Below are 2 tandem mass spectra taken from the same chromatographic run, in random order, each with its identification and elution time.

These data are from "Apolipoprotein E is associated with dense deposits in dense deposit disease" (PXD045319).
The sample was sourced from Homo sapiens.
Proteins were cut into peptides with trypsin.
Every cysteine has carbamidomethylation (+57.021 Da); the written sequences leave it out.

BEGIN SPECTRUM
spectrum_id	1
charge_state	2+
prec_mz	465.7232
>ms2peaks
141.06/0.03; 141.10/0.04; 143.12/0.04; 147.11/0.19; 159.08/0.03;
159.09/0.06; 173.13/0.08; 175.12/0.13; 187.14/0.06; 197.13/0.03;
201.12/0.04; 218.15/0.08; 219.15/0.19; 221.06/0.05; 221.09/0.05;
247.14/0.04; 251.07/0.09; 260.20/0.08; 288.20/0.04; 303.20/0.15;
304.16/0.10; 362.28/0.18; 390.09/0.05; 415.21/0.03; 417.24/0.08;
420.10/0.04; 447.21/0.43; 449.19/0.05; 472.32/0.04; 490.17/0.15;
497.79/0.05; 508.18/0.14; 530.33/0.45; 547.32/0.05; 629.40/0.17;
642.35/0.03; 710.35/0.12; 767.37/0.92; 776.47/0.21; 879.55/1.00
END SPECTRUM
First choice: YGM(+31.99)WTIK (90%)
Peaks accounted for:
147.11: y1
159.09: immonium W
221.09: b2
260.20: y2
508.18: int(GM(+31.99)WT)
547.32: y4
710.35: y5
767.37: y6
RT (min): 53.2

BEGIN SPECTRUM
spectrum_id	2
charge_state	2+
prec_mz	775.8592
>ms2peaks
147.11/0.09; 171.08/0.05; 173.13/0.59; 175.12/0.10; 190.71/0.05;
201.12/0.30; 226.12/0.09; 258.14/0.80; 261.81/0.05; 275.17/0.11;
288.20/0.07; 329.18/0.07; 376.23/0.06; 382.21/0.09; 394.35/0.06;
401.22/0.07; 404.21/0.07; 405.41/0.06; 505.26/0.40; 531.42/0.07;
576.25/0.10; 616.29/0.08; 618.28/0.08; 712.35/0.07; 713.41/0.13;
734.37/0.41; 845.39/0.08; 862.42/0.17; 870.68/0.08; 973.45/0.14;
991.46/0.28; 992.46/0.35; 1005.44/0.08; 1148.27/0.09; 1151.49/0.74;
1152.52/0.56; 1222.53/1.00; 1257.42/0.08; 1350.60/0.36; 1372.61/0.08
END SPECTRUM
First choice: SLGAACEQTQTEGAK (99%)
Peaks accounted for:
147.11: y1
173.13: a2
201.12: b2
258.14: b3
275.17: y3
329.18: b4
382.21: b5-H2O
404.21: y4
505.26: y5
576.25: y10++
616.29: y6-NH3
734.37: y7
845.39: y8-NH3
862.42: y8
973.45: y9-H2O
991.46: y9
1151.49: y10
1222.53: y11
1350.60: y13
RT (min): 24.3